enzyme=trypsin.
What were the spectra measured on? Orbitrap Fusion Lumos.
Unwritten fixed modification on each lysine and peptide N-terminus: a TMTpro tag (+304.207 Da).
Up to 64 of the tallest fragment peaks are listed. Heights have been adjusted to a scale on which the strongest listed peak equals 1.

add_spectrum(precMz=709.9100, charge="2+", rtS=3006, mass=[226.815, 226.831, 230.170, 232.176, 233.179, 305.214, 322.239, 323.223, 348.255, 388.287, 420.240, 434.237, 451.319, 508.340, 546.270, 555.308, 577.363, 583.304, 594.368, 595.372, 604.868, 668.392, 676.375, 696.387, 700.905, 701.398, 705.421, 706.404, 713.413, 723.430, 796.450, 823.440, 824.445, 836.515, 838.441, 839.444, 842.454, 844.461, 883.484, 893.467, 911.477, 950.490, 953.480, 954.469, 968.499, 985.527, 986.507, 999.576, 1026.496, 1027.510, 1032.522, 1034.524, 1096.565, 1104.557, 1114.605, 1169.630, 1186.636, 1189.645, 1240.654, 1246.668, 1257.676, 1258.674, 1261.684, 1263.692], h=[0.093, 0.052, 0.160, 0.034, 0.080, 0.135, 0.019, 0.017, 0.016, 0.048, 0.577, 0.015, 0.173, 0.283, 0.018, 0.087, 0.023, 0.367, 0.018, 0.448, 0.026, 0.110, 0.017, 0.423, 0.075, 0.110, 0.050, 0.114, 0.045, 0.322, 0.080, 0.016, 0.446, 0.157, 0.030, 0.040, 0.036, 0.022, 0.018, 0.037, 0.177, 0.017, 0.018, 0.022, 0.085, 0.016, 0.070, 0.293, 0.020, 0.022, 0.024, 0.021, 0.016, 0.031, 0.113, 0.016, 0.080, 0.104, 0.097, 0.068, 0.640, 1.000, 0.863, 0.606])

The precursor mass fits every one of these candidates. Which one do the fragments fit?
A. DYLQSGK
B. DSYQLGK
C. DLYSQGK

It is A, DYLQSGK.

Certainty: firm
Assignments: 451.319 is y1 | 508.340 is y2 | 595.372 is y3 | 723.430 is y4 | 836.515 is y5 | 999.576 is y6 | 420.240 is b1 | 583.304 is b2 | 696.387 is b3 | 824.445 is b4 | 911.477 is b5 | 968.499 is b6 | 577.363 is y3-18 | 705.421 is y4-18 | 706.404 is y4-17 | 893.467 is b5-18 | 950.490 is b6-18 | 555.308 is a2 | 668.392 is a3 | 796.450 is a4 | 883.484 is a5 | 700.905 is parent-18^2 | 701.398 is parent-17^2 | 305.214 is whole tag